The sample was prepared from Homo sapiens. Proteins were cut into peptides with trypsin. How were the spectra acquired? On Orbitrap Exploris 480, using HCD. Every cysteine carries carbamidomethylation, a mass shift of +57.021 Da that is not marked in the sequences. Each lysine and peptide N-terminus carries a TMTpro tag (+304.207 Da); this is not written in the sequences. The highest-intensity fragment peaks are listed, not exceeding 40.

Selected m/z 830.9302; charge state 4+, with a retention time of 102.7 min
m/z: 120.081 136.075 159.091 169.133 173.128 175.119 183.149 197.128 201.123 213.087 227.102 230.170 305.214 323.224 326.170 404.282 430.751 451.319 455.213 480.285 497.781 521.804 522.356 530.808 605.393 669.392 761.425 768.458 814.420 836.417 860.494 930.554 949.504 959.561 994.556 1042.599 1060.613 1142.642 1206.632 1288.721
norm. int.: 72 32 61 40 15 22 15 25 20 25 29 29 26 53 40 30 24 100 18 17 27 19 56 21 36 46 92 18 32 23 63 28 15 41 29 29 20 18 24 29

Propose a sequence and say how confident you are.
VWGNVVTVEWADPVEEPDPEVM(ox)AK
Estimated probability: 99%

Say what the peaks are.
159.091  immonium W
169.133  int(PV-CO)
173.128  int(VT-CO)
197.128  int(PV)
201.123  int(VT)
213.087  int(DP)
227.102  int(EP)
305.214  cleaved tag
326.170  int(PVE)
404.282  b1
451.319  y1
455.213  int(PVEE)
497.781  y6^2+
522.356  y2
605.393  y3-CH4SO
669.392  y3
761.425  b4
768.458  y4
860.494  b5
930.554  y6-CH4SO
959.561  b6
994.556  y6
1042.599  b7-H2O
1060.613  b7
1142.642  b8-NH3
1206.632  y8
1288.721  b9

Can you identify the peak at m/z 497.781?
The identity of the m/z 497.781 peak is y6^2+: the last 6 residues (PEVMAK), charge 2+.